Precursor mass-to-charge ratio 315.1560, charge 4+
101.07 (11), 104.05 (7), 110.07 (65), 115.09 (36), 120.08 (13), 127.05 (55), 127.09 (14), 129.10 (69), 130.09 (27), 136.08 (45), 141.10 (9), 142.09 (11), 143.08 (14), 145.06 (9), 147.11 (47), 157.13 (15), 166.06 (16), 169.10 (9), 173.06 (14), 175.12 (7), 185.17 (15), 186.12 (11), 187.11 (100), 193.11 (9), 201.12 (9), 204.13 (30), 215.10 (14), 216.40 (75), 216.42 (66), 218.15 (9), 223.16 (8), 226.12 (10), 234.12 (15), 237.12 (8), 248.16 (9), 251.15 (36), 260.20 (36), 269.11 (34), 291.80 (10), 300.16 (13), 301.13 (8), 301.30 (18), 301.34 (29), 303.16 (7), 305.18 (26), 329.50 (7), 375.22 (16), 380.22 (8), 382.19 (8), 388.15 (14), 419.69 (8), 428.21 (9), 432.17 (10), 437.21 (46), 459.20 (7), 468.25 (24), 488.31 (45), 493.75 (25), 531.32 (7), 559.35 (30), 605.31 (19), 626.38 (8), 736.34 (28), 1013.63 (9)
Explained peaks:
- 147.11: y1 +K
- 204.13: y2 +G
- 305.18: y3 +T
- 468.25: y4 +Y
- 605.31: y5 +H
- 303.16: y5^2
- 736.34: y6 +M
- 437.21: y7^2 +H
- 291.80: y7^3
- 493.75: y8^2 +L
- 329.50: y8^3
- 173.06: b2 +GD
- 129.10: y1-18
- 130.09: y1-17
- 186.12: y2-18
- 187.11: y2-17
- 428.21: y7-18^2
- 145.06: a2
- 382.19: int(LHM)
- 459.20: int(HYTG)
- 104.05: imm. M
- 110.07: imm. H
- 136.08: imm. Y
Call: GDVLHMHYTGK
Chance of being right: 99%
Close rivals: none close
Modified residues: none
Chemical formula: C55H84N16O16S
Monoisotopic mass: 1256.5972 Da
Share of listed intensity explained: 45%
Backbone bonds with an ion: 9 of 10
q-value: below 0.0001
Protein match: Peptidyl-prolyl cis-trans isomerase FKBP2 (Fkbp2, P45878)
Precursor neutral mass: 1256.595 Da
Stretches of unproven order: G1-D2

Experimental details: The sample was sourced from Mus musculus. Experimental condition: strain: C57BL/10J; extract: SDS lysate, MED FASP LysC and trypsin digest. Digested with trypsin. Instrument: Q Exactive HF; fragmentation: HCD.